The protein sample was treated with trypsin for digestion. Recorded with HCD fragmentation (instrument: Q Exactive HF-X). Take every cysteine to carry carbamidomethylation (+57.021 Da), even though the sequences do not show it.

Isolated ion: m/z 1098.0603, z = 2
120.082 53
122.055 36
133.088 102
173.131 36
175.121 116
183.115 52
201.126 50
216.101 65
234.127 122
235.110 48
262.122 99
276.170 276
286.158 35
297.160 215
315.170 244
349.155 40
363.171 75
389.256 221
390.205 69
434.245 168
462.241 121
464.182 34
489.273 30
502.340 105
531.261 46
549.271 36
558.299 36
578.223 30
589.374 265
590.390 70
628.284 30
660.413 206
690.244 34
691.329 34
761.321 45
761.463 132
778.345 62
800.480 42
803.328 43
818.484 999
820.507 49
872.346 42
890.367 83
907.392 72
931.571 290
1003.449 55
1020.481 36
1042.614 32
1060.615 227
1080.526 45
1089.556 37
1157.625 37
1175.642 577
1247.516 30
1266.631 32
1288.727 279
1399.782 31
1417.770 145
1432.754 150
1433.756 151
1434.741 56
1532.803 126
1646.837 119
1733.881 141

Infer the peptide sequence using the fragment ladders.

The precursor m/z of 1098.0603 at charge 2+ translates to a neutral mass of 2194.106 Da.

The y-ion series, read from the C-terminus, with a start of 19.018 (water plus a proton):
y1 175.121: +156.103 = R
y2 276.170: +101.049 = T
y3 389.256: +113.086 = L/I
y4 502.340: +113.084 = L/I
y5 589.374: +87.034 = S
y6 660.413: +71.039 = A
y7 761.463: +101.050 = T
y8 818.484: +57.021 = G
y9 931.571: +113.087 = L/I
y10 1060.615: +129.044 = E
y11 1175.642: +115.027 = D
y12 1288.727: +113.085 = L/I
y13 1417.770: +129.043 = E
y14 1532.803: +115.033 = D
y15 1646.837: +114.034 = N
y16 1733.881: +87.044 = S
From the last y ion to the intact peptide (MH+): 461.23 = an open gap

Reading from the N-terminal end, the b series starts at a proton (1.007):
b2 201.126: +200.119 = a gap that may be L/I + S, or T + V (this step gives no order)
b3 315.170: +114.044 = N
b4 462.241: +147.071 = F
b5 549.271: +87.030 = S
b7 778.345: +229.074 = a gap that may be D + N (this step gives no order)
b8 907.392: +129.047 = E
b9 1020.481: +113.089 = L/I

These singly charged ions give only part of the sequence: [200.119 Da]NFSNDELDELGTASLLTR. Each L may be isoleucine.

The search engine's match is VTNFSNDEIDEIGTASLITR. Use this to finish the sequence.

VT accounts for the 200.119 gap (calc. 200.116).
The whole peptide comes to 2194.075 Da, against 2194.106 measured.

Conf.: near certain
Explained peaks:
175.12	y1
276.17	y2
389.26	y3
502.34	y4
589.37	y5
660.41	y6
761.46	y7
818.48	y8
931.57	y9
1060.62	y10
1175.64	y11
1288.73	y12
1417.77	y13
1532.80	y14
1646.84	y15
1733.88	y16
201.13	b2
315.17	b3
462.24	b4
549.27	b5
778.35	b7
907.39	b8
1020.48	b9
800.48	y8-H2O
1157.63	y11-H2O
183.12	b2-H2O
297.16	b3-H2O
531.26	b5-H2O
761.32	b7-NH3
890.37	b8-NH3
1003.45	b9-NH3
1247.52	b11-NH3
173.13	a2
434.25	a4
1089.56	precursor-NH3²⁺
216.10	int. TN
234.13	int. NF-CO
235.11	int. FS
262.12	int. NF
349.16	int. NFS
363.17	int. TNF
464.18	int. FSND
120.08	immonium F